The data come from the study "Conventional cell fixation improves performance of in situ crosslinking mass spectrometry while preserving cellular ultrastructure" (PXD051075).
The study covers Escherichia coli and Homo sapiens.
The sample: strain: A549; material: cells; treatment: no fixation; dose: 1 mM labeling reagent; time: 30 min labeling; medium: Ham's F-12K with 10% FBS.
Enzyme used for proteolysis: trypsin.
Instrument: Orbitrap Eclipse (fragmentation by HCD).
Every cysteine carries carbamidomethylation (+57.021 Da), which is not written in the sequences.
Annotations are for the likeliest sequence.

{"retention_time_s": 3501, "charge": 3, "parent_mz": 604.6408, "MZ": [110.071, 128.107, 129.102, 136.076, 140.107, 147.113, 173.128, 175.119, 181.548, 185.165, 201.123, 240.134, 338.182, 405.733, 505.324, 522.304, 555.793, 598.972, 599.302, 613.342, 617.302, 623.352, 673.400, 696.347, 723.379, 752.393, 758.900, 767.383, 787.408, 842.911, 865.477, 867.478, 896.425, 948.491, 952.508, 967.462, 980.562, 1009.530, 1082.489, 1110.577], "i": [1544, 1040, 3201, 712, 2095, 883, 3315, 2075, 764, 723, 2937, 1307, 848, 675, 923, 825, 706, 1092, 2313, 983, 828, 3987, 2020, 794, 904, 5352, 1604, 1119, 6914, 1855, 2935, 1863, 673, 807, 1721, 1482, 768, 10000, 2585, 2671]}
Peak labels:
- 175.119: y(1)+
- 673.400: y(5)+
- 405.733: y(6)++
- 867.478: y(7)+
- 980.562: y(8)+
- 110.071: imm(H)
Likeliest peptide: KGDECELLGHSK(+56.03)NIR - 40%